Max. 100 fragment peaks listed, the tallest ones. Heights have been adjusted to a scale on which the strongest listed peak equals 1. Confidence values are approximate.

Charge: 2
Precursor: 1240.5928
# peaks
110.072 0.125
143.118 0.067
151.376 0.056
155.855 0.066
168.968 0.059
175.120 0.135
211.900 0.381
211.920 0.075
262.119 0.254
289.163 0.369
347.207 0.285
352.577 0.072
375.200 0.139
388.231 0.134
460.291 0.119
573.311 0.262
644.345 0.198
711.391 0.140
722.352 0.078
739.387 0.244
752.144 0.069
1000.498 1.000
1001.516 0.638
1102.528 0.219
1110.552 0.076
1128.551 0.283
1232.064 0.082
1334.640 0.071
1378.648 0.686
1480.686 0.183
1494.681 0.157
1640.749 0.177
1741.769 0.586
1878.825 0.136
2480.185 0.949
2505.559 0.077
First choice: GFGILNHTFDSYQPMQAGQVGGR
Confidence in the match: 99%
Modified residues: none
Precursor mass error: +0.3 ppm
Matched intensity: 78%
Bonds covered: 13 of 22
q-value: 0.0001
Taxon: Bacillus subtilis
Residues the ladder does not order: G1-G3, L5-N6, F9-D10, S11-Y12, P14-Q16, G18-Q19
Identified fragments: 1000.498 is y10; 2480.185 is parent; 1378.648 is y13; 1741.769 is y16; 289.163 is y3; 347.207 is a4; 1128.551 is y11; 573.311 is y6; 262.119 is b3; 739.387 is b7; 1102.528 is b10; 644.345 is y7; 1480.686 is b13; 1640.749 is y15; 711.391 is a7; 375.200 is b4; 1878.825 is y17; 175.120 is y1; 388.231 is y4; 110.072 is imm. H; 1232.064 is parent-NH3^2; 722.352 is b7-NH3; 1334.640 is b12-H2O

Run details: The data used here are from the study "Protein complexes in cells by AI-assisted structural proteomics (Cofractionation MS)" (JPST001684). The specimen is from Bacillus subtilis subsp. subtilis str. 168. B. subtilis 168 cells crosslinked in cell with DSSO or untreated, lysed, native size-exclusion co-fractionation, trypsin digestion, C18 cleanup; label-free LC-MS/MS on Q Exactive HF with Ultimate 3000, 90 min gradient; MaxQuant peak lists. Recorded for this sample: strain: 168. Proteins were subjected to digestion with trypsin.